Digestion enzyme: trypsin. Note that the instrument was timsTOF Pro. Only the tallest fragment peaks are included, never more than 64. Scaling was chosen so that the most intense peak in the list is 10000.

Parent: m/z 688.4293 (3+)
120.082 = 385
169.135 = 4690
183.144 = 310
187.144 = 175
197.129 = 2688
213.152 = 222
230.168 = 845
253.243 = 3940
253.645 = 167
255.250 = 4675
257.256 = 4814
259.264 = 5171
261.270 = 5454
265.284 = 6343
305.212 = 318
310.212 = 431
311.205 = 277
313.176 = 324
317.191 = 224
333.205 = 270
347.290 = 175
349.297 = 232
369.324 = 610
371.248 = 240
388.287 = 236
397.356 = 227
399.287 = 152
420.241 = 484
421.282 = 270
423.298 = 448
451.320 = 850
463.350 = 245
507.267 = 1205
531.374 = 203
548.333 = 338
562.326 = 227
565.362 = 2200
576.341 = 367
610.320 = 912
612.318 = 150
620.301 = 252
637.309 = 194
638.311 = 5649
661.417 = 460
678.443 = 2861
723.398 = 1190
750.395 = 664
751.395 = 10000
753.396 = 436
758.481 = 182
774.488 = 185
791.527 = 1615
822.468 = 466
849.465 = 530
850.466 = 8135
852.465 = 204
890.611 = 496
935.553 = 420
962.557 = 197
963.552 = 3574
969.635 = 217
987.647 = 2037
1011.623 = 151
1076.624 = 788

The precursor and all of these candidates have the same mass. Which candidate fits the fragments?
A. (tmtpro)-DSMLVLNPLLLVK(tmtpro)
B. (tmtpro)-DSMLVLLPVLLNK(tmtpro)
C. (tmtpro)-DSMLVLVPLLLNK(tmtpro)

Answer B: (tmtpro)-DSMLVLLPVLLNK(tmtpro). Series b and y, matched ions: 7 for A, 13 for B and 10 for C.

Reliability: confident, 99%
Identified fragments: 451.320 -> y1; 565.362 -> y2; 678.443 -> y3; 791.527 -> y4; 890.611 -> y5; 987.647 -> y6; 420.241 -> b1; 507.267 -> b2; 638.311 -> b3; 751.395 -> b4; 850.466 -> b5; 963.552 -> b6; 1076.624 -> b7; 548.333 -> y2-NH3; 661.417 -> y3-NH3; 620.301 -> b3-H2O; 610.320 -> a3; 723.398 -> a4; 822.468 -> a5; 935.553 -> a6; 197.129 -> int PV; 310.212 -> int LPV; 423.298 -> int VLLP; 305.212 -> cleaved tag